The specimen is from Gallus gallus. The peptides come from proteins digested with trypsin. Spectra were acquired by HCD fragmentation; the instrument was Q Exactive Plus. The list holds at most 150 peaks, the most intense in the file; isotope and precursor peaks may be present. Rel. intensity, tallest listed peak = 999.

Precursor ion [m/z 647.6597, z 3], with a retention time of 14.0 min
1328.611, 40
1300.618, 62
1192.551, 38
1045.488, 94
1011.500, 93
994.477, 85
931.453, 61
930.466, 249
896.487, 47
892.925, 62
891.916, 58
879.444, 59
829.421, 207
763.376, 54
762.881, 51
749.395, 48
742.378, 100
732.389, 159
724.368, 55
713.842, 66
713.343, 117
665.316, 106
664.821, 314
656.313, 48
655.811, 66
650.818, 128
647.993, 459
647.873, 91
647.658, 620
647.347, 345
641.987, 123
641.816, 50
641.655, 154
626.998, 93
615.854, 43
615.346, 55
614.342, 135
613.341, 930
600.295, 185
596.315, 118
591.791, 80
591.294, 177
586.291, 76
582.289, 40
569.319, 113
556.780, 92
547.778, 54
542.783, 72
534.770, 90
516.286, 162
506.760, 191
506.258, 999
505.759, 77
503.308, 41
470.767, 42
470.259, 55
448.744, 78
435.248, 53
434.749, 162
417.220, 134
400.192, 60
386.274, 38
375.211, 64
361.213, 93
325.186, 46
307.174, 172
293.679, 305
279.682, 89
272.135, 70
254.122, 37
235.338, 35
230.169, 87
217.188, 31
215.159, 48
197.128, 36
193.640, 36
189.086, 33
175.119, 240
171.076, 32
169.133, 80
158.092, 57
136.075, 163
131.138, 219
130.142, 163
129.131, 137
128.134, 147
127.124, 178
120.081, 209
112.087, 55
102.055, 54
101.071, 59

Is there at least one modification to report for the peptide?
Yes. Modification entry: a TMT 6/10/11-plex tag on the N-terminus.

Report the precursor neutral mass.
The calculation (m/z − 1.00728) × 3 returns 1939.957 Da.

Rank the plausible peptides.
{"[TMT6plex]-RAEYFDTSEPVQNR": "almost certain, 99%"}

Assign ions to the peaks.
- imm. Q, 101.071
- imm. E, 102.055
- imm. R-NH3, 112.087
- imm. F, 120.081
- tag reporter, 127.124
- tag reporter, 128.134
- tag reporter, 129.131
- tag reporter, 130.142
- tag reporter, 131.138
- imm. Y, 136.075
- y1-NH3, 158.092
- int PV-CO, 169.133
- int TS-H2O, 171.076
- y1, 175.119
- int TS, 189.086
- b1^2+, 193.640
- int PV, 197.128
- intact tag, 230.169
- y2-NH3, 272.135
- b3^2+, 293.679
- y5^2+, 307.174
- int PVQ, 325.186
- b4^2+, 375.211
- b1, 386.274
- y3-NH3, 400.192
- y3, 417.220
- b5^2+, 448.744
- b6^2+, 506.258
- b6^2+ iso1, 506.760
- y4, 516.286
- b7-H2O^2+, 547.778
- b7^2+, 556.780
- b3-NH3, 569.319
- b8-H2O^2+, 591.294
- b8-H2O^2+ iso1, 591.791
- y5-NH3, 596.315
- b8^2+, 600.295
- y5, 613.341
- y5 iso1, 614.342
- y5 iso2, 615.346
- p-H2O^3+, 641.655
- p-H2O^3+ iso1, 641.987
- p^3+, 647.658
- p^3+ iso1, 647.993
- b9-H2O^2+, 655.811
- b9-H2O^2+ iso1, 656.313
- b9^2+, 664.821
- b10^2+, 713.343
- b10^2+ iso1, 713.842
- y6-H2O, 724.368
- b4-NH3, 732.389
- y6, 742.378
- b11^2+, 762.881
- b11^2+ iso1, 763.376
- y7, 829.421
- b5-NH3, 879.444
- b5, 896.487
- y8, 930.466
- b6-NH3, 994.477
- b6, 1011.500
- y9, 1045.488
- y10, 1192.551
- b9, 1328.611

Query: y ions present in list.
y1, y3, y4, y5, y6, y7, y8, y9 and y10.

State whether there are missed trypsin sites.
Uncut after R1; total 1.

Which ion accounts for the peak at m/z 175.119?
The peak at m/z 175.119 belongs to y1, i.e. the last residue (R), charge 1+.